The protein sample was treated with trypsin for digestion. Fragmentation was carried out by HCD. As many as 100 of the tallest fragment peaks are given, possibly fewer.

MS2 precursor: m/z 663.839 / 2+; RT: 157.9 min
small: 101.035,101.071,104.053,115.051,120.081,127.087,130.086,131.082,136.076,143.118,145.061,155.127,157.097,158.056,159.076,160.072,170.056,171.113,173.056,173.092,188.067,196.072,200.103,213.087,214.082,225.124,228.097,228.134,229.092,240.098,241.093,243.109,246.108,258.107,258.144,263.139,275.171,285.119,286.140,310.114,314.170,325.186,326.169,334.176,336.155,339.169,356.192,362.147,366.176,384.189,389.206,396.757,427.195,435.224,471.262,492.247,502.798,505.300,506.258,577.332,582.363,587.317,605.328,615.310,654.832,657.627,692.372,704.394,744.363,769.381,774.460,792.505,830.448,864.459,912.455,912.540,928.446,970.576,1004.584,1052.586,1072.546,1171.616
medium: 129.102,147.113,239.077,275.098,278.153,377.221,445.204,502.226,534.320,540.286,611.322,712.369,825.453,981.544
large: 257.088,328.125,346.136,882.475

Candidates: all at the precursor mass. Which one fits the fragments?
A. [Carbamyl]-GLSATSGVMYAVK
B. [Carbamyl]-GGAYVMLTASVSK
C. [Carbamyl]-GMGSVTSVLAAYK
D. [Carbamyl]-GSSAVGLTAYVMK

[Carbamyl]-GSSAVGLTAYVMK, candidate D. Matched b and y fragment ions: 3 for A, 4 for B, 2 for C and 17 for D.

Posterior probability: 99%
Peaks accounted for:
  101.035 b1
  104.053 imm M
  129.102 y1-H2O
  130.086 y1-NH3
  131.082 internal-SA-CO
  136.076 imm Y
  143.118 internal-AV-CO
  147.113 y1
  157.097 internal-VG
  159.076 internal-SA
  160.072 a2
  170.056 b2-H2O
  171.113 internal-AV
  173.092 internal-TA
  188.067 b2
  228.097 internal-SSA-H2O
  228.134 internal-AVG
  246.108 internal-SSA
  257.088 b3-H2O
  258.144 internal-SAV
  263.139 internal-YV
  275.098 b3
  278.153 y2
  328.125 b4-H2O
  334.176 internal-AYV
  336.155 internal-TAY
  346.136 b4
  377.221 y3
  427.195 b5-H2O
  435.224 internal-TAYV
  445.204 b5
  502.226 b6
  540.286 y4
  587.317 a7
  611.322 y5
  615.310 b7
  654.832 prec-H2O(2+)
  712.369 y6
  769.381 b9-H2O
  825.453 y7
  864.459 y8-H2O
  882.475 y8
  981.544 y9
  1052.586 y10